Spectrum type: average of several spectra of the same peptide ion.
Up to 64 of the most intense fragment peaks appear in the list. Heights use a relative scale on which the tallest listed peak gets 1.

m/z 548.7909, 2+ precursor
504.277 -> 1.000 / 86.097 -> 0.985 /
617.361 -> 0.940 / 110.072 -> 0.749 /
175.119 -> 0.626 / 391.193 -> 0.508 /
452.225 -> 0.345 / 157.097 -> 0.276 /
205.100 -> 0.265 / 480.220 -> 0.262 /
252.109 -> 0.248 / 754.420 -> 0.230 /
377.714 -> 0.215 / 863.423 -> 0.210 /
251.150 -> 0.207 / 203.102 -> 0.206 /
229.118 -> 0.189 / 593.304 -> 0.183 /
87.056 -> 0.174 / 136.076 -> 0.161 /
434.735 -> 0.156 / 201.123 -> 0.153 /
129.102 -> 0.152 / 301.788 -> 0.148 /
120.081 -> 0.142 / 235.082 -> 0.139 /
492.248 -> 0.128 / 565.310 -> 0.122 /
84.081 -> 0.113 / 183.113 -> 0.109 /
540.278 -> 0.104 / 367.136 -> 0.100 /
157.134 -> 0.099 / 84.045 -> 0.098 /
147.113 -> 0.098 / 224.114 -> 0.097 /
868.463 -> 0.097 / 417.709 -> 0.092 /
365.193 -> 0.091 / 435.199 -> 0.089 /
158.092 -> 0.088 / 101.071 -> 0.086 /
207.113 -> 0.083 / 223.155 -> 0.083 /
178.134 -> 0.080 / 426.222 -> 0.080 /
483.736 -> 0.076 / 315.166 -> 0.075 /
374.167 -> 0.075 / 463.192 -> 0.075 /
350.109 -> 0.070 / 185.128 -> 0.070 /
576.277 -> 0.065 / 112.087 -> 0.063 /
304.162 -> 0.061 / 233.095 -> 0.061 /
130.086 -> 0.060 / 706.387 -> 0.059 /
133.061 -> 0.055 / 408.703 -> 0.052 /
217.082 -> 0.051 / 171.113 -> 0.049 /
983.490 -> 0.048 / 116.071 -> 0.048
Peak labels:
m/z 175.119: y1
m/z 304.162: y2
m/z 391.193: y3
m/z 504.277: y4
m/z 617.361: y5
m/z 754.420: y6
m/z 377.714: y6^2+
m/z 868.463: y7
m/z 434.735: y7^2+
m/z 983.490: y8
m/z 492.248: y8^2+
m/z 229.118: b2
m/z 480.220: b4
m/z 593.304: b5
m/z 706.387: b6
m/z 158.092: y1-17
m/z 374.167: y3-17
m/z 426.222: y7-17^2+
m/z 483.736: y8-17^2+
m/z 463.192: b4-17
m/z 576.277: b5-17
m/z 201.123: a2
m/z 315.166: a3
m/z 452.225: a4
m/z 565.310: a5
m/z 540.278: precursor-17^2+
m/z 217.082: int(SE)
m/z 223.155: int(HL-28)
m/z 224.114: int(NH-28)
m/z 251.150: int(HL)
m/z 252.109: int(NH)
m/z 365.193: int(NHL)
m/z 367.136: int(DNH)
m/z 84.045: E-18 immonium
m/z 86.097: L/I immonium
m/z 87.056: N immonium
m/z 110.072: H immonium
m/z 112.087: R-17 immonium
First choice: LDNHLISER (very high)
Modifications: none; Formula: C46H77N15O16; Matched intensity: 75%; Source protein: L-Ala-D/L-Glu epimerase (ycjG, P51981); Protein positions: 152-160; Protein's organism: Escherichia coli

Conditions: Sampled organism(s): Escherichia coli. For these spectra the fragmentation method was HCD.